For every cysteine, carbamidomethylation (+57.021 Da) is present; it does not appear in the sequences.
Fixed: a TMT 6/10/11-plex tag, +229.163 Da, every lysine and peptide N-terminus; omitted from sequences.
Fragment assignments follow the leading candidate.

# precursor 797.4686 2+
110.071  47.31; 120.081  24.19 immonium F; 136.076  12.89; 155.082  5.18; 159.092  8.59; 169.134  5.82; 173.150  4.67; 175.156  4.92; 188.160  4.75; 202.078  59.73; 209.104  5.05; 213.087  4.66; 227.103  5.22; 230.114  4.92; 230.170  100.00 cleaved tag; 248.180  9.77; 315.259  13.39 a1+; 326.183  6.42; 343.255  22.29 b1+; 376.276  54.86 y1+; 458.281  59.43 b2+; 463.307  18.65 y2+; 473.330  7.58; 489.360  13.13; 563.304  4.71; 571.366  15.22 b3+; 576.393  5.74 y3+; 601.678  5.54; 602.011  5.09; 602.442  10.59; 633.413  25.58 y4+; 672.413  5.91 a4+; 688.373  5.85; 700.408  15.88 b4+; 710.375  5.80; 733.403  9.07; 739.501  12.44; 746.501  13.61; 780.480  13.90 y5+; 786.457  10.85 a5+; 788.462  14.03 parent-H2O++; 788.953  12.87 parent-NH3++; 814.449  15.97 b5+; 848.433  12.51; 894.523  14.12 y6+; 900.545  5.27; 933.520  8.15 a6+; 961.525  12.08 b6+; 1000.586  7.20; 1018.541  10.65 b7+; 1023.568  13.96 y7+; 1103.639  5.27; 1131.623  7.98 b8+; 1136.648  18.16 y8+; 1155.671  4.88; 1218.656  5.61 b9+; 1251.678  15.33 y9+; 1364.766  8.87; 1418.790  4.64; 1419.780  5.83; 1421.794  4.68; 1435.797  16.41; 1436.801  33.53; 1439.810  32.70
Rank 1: LDIENFGLSK
Posterior probability: 99%
Precursor error: +2.9 ppm; Peptide ends: one end was not made by the enzyme; Residues the ladder does not order: none

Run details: Sample species: Chryseobacterium sp. P567. Conditions of this sample: strain: WX1; material: cells; time: 24 h; medium: doxycycline degradation medium. The digest was prepared with trypsin. Instrument: Orbitrap Exploris 480; fragmentation: HCD.